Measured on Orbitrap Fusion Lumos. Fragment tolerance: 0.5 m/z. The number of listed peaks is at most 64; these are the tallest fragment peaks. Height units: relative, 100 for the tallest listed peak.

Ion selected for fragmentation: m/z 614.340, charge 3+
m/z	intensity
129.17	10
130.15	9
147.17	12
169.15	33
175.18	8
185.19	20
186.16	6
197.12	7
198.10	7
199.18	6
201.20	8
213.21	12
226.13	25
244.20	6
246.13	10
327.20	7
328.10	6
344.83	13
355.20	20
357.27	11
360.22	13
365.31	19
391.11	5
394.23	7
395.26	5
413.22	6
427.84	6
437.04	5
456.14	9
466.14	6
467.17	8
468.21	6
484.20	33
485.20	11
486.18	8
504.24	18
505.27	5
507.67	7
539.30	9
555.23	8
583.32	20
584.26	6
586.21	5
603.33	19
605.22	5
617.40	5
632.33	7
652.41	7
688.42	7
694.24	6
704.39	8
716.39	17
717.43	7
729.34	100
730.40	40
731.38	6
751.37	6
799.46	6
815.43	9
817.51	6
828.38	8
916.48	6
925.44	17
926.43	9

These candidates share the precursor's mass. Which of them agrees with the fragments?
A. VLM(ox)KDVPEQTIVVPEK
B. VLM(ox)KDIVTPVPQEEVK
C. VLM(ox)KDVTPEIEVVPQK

The peptide is VLM(ox)KDIVTPVPQEEVK (B). A count of matched b and y ions gives 7 for A, 17 for B and 7 for C.

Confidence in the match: 99%
Matched peaks:
147.17  y1 +K
246.13  y2 +V
504.24  y4 +EE
632.33  y5 +Q
729.34  y6 +P
365.31  y6^2
828.38  y7 +V
925.44  y8 +P
213.21  b2 +VL
360.22  b3 +M(ox)
603.33  b5 +KD
716.39  b6 +I
815.43  b7 +V
916.48  b8 +T
129.17  y1-H2O
357.27  y3-H2O
185.19  a2
688.42  a6
505.27  y4+i
717.43  b6+i
730.40  y6+i
926.43  y8+i